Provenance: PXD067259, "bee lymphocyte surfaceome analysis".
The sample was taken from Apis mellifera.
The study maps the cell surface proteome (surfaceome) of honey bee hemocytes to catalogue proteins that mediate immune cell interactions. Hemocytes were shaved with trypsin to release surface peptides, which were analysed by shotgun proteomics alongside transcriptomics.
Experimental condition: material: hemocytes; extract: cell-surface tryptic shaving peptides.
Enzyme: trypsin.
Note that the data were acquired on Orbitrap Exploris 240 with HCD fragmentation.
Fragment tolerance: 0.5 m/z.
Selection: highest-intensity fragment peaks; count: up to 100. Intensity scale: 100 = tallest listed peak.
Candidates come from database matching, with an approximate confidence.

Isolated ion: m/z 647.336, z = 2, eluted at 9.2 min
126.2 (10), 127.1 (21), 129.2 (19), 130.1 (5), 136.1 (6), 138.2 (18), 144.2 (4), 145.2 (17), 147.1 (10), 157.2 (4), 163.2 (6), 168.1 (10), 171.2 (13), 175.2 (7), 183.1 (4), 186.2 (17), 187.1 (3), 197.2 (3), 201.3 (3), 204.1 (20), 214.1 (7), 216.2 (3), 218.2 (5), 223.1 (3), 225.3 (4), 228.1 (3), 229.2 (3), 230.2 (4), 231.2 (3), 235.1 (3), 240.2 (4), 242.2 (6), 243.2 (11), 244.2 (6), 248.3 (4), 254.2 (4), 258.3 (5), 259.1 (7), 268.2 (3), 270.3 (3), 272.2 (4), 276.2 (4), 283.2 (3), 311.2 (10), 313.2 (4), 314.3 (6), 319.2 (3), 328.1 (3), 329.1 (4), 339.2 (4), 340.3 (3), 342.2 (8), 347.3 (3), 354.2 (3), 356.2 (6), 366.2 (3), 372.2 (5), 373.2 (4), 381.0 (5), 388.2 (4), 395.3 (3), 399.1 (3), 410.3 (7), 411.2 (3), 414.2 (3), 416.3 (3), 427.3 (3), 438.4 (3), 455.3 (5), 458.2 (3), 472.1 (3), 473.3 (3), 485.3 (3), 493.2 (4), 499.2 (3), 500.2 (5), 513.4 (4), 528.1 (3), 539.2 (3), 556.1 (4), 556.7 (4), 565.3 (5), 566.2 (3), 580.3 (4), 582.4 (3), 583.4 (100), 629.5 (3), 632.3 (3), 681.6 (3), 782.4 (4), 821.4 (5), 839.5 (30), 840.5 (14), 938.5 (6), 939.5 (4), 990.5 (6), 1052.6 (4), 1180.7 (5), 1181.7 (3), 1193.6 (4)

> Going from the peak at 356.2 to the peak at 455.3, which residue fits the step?
The gap comes to 99.1. The residue that fits is valine (V), residue mass 99.1.

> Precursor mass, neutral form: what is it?
1292.657 Da, found by subtracting 1.00728 from the m/z and multiplying the difference by 2.

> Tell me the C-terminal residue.
K = lysine.

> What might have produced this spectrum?
IGANVGTTSSSATK
Estimated probability: 99%

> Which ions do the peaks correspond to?
129.2 → y1-H2O
147.1 → y1
171.2 → b2
214.1 → a3
242.2 → b3
248.3 → y2
319.2 → y3
339.2 → b4-NH3
356.2 → b4
388.2 → y4-H2O
427.3 → a5
455.3 → b5
493.2 → y5
580.3 → y6
782.4 → y8
821.4 → y9-H2O
839.5 → y9
840.5 → y9 iso1
938.5 → y10
939.5 → y10 iso1
1052.6 → y11
1180.7 → y13
1181.7 → y13 iso1

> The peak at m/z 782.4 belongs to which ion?
The ion at m/z 782.4 is y8, corresponding to the last 8 residues (TTSSSATK), charge 1+.